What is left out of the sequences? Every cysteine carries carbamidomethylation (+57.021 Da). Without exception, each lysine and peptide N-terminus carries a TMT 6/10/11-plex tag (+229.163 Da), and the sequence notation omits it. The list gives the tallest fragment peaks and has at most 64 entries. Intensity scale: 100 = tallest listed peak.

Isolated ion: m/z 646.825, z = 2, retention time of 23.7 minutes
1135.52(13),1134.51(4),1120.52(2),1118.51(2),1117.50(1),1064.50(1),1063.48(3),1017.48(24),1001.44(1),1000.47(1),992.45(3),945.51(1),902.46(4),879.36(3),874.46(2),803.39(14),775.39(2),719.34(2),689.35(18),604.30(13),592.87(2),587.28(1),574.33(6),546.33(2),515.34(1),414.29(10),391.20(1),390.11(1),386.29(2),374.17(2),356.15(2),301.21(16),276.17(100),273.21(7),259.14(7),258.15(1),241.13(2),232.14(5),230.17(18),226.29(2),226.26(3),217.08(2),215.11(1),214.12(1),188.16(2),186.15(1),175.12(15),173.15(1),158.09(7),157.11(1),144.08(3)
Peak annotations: 276.17 is y2, 1017.48 is b7, 689.35 is b4, 230.17 is tag ion, 301.21 is b1, 175.12 is y1, 803.39 is b5, 604.30 is y5, 414.29 is b2, 259.14 is y2-NH3, 273.21 is a1, 158.09 is y1-NH3, 902.46 is b6, 992.45 is y8, 879.36 is y7, 874.46 is a6, 546.33 is a3, 374.17 is y3-NH3, 386.29 is a2, 217.08 is int DT, 775.39 is a5, 587.28 is y5-NH3, 258.15 is y2-H2O, 1000.47 is b7-NH3, 390.11 is int CDN, 157.11 is y1-H2O, 391.20 is y3, 214.12 is int NV
Proposed peptide: ALCDNVDTR
Assignment confidence: 99%
Theoretical neutral mass: 1291.6393 Da
Explained intensity: 82%
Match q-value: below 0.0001
Protein: Cysteine--tRNA ligase, cytoplasmic (CARS1, P49589)
Protein positions: 504-512
Species: Homo sapiens
Observed mass: 1291.635 Da
Residues whose order the peaks leave open: C3-D4

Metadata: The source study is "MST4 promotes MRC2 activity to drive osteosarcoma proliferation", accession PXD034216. The material is from Homo sapiens. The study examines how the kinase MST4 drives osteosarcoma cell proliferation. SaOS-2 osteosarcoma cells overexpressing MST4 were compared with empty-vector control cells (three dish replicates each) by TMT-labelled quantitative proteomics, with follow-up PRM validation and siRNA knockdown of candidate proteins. Sample details: strain: SaOS-2; material: osteosarcoma cells; tmt mix: MST4 overexpression and empty vector control, three replicates each. The digesting enzyme was trypsin. The peptide ions were fragmented by HCD; the mass spectrometer was Orbitrap Fusion.